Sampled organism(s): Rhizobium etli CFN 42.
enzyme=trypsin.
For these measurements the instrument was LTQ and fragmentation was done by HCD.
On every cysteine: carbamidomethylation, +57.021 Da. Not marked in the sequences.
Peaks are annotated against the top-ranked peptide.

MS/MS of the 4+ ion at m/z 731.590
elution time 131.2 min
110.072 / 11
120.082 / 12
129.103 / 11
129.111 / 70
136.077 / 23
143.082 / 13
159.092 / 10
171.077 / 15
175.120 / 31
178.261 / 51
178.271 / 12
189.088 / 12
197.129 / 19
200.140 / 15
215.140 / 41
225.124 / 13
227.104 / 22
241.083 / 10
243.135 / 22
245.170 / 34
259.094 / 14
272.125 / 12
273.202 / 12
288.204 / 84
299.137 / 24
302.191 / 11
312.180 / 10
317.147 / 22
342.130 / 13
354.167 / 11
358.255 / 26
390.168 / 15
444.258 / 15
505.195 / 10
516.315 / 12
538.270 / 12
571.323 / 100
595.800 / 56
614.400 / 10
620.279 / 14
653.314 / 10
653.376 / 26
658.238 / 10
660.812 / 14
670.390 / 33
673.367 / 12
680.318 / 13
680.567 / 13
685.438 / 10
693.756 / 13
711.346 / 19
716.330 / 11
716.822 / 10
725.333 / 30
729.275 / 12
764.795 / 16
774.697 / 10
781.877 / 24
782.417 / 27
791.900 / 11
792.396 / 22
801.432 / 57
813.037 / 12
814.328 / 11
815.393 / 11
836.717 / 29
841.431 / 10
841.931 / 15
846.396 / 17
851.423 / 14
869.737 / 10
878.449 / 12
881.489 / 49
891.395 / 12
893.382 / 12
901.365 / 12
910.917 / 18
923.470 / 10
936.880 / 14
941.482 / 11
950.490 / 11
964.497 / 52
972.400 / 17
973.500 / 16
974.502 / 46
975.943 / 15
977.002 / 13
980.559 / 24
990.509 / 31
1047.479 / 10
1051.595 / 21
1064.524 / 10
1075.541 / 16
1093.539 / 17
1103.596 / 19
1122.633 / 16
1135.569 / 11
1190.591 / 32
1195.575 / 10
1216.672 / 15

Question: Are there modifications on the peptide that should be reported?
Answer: Yes. Mods: oxidation on M10.

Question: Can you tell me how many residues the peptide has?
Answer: 27 residues long.

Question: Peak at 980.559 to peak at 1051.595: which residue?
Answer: Measured gap 71.036 versus residue mass 71.037: a match to alanine (A).

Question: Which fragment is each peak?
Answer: imm. H at 110.072 | imm. Y at 136.077 | b2-H2O at 171.077 | y1 at 175.120 | b2 at 189.088 | y2 at 288.204 | b3-H2O at 299.137 | b3 at 317.147 | b8-NH3 2+ at 390.168 | y4 at 516.315 | y5 at 653.376 | y21 3+ at 774.697 | y6 at 782.417 | y22 3+ at 813.037 | y23 3+ at 836.717 | y24 3+ at 869.737 | y7 at 881.489 | b9-H2O at 893.382 | b17 2+ at 901.365 | b18 2+ at 936.880 | b19 2+ at 972.400 | y8 at 980.559 | y9 at 1051.595 | y10 at 1122.633

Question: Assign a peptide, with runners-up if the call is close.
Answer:
  STQVADGHDM(+15.99)DHYAADAAAVVEHLDLR, 0.99

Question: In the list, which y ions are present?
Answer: y1, y2, y4, y5, y6, y7, y8, y9, y10, y21, y22, y23 and y24.

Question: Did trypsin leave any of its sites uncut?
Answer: No.